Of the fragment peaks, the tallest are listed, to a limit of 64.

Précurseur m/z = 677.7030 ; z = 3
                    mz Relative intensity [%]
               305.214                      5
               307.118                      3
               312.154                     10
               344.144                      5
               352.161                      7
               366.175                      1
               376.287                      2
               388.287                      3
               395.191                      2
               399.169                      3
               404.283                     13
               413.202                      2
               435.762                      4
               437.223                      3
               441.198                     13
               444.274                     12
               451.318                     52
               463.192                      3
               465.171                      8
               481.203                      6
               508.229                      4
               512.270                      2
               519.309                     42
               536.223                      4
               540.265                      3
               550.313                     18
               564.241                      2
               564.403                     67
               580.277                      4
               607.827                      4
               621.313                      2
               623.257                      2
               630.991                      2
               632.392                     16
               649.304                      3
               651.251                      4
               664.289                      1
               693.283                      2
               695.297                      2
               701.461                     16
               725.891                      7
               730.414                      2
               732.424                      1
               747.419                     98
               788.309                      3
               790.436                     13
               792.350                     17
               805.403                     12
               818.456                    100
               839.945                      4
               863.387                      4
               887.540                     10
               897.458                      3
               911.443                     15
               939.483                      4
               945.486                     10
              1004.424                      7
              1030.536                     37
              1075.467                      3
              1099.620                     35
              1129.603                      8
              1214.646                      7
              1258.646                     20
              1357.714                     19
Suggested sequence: [TMTpro]-DVEVQGPDWHLK[TMTpro]
How sure: 85%
Calculated monoisotopic mass: 2030.1082 Da; Mass error: -10.4 ppm; Share of listed intensity explained: 46%; Bond coverage: 7 of 11; Protein: Neuroblast differentiation-associated protein AHNAK (AHNAK, Q09666); Taxon: Homo sapiens; Cleavage: one end was not made by the enzyme; Order taken from the database: D1-V2, E3-V4, Q5-G6, P7-D8
Identified fragments: [(305.214, "cleaved tag"), (435.762, "y4-NH3++"), (444.274, "y4++"), (451.318, "y1"), (519.309, "b2"), (536.223, "int(PDWH)"), (550.313, "y6++"), (564.403, "y2"), (649.304, "int(PDWHL)"), (701.461, "y3"), (747.419, "b4"), (887.540, "y4"), (1099.620, "y6")]

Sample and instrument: The sample comes from Homo sapiens. The sample: run type: fraction series; extract: whole proteome (no phospho-enrichment); tmt channels: vehicle (DMSO) or ALK inhibitor (AL1), monoculture or coculture with fibroblasts, 4 replicates each; fraction: 08. Protease: trypsin. Spectrometer: Q Exactive.